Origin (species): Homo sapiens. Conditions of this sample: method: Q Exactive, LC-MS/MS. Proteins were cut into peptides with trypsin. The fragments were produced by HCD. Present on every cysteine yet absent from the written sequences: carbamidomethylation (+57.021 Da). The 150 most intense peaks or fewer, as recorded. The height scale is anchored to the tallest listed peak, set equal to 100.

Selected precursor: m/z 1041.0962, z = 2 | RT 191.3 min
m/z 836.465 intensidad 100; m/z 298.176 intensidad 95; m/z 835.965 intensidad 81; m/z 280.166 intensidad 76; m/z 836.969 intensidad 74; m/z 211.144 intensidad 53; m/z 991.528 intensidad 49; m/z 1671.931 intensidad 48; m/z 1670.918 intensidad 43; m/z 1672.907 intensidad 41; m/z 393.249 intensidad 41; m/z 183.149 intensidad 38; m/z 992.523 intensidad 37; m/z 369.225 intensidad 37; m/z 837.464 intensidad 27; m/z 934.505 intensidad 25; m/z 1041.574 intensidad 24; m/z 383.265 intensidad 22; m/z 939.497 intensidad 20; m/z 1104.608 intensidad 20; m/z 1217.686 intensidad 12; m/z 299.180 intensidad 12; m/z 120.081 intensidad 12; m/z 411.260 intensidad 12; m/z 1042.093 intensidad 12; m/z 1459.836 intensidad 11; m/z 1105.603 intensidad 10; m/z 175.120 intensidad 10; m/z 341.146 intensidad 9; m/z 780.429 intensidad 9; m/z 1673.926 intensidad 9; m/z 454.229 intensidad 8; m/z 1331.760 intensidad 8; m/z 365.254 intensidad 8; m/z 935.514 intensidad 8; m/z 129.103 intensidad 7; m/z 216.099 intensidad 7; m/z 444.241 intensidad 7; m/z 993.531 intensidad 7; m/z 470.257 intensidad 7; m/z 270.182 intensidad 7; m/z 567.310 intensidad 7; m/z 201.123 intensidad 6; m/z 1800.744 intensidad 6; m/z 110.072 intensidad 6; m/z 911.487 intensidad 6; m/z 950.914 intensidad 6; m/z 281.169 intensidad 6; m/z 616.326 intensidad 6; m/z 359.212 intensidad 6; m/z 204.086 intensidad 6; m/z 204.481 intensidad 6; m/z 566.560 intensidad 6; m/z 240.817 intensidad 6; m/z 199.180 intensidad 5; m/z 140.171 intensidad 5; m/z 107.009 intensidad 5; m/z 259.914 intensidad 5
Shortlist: {"PLSIPNQ(+0.98)LLLGPGPSNLPPR": "60%", "PLSIPN(+0.98)QLLLGPGPSNLPPR": "40%"}
Observed mass: 2080.178 Da
Peak labels, taking the likeliest candidate:
- y1, 175.120
- a2, 183.149
- LS internal, 201.123
- b2, 211.144
- a3, 270.182
- b3-H2O, 280.166
- b3-H2O iso1, 281.169
- b3, 298.176
- b3 iso1, 299.180
- PNQ(+0.98) internal, 341.146
- y3, 369.225
- a4, 383.265
- b4-H2O, 393.249
- b4, 411.260
- IPNQ(+0.98) internal, 454.229
- PNQ(+0.98)LL internal, 567.310
- y7, 780.429
- y16^2+, 835.965
- y16^2+ iso1, 836.465
- y16^2+ iso2, 836.969
- y16^2+ iso3, 837.464
- y9, 934.505
- y9 iso1, 935.514
- y10, 991.528
- y10 iso1, 992.523
- y10 iso2, 993.531
- y11, 1104.608
- y11 iso1, 1105.603
- y12, 1217.686
- y14, 1459.836
- y16, 1670.918
- y16 iso1, 1671.931